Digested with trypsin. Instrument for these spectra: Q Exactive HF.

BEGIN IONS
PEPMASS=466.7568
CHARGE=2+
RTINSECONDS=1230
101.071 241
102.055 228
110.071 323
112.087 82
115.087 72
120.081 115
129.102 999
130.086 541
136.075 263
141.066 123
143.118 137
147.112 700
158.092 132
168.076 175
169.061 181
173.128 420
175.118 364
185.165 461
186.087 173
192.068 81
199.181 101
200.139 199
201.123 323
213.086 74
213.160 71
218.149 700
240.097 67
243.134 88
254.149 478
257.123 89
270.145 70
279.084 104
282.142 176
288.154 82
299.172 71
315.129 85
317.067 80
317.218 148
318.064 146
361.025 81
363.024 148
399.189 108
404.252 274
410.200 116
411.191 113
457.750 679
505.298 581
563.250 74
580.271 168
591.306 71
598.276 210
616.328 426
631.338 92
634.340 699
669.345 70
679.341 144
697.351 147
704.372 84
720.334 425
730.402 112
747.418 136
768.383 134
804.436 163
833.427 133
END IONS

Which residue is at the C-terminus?
Lysine, written K.

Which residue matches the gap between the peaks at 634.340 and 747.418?
The residue mass of leucine or isoleucine (L/I) is 113.084, which matches the gap of 113.078.

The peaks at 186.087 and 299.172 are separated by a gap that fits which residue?
Difference 113.085, in line with leucine or isoleucine (L/I) (residue mass 113.084).

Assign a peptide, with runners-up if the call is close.
* QGIETSVAK	99%

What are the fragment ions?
{"147.112": "y(1) +K", "218.149": "y(2) +A", "317.218": "y(3) +V", "404.252": "y(4) +S", "505.298": "y(5) +T", "634.340": "y(6) +E", "747.418": "y(7) +I", "186.087": "b(2) +QG", "299.172": "b(3) +I", "129.102": "y(1)-H2O", "130.086": "y(1)-NH3", "200.139": "y(2)-H2O", "201.123": "y(2)-NH3", "616.328": "y(6)-H2O", "730.402": "y(7)-NH3", "168.076": "b(2)-H2O", "169.061": "b(2)-NH3", "282.142": "b(3)-NH3", "410.200": "b(4)-H2O", "411.191": "b(4)-NH3", "598.276": "b(6)-H2O", "697.351": "b(7)-H2O", "768.383": "b(8)-H2O", "101.071": "a(1)", "158.092": "a(2)", "457.750": "parent-H2O++", "243.134": "internal IE", "270.145": "internal TSV-H2O", "288.154": "internal TSV", "102.055": "Imm-E"}

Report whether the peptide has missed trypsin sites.
No, none.

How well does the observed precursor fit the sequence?
The error is +1.7 ppm, given a calculated m/z of 466.7560.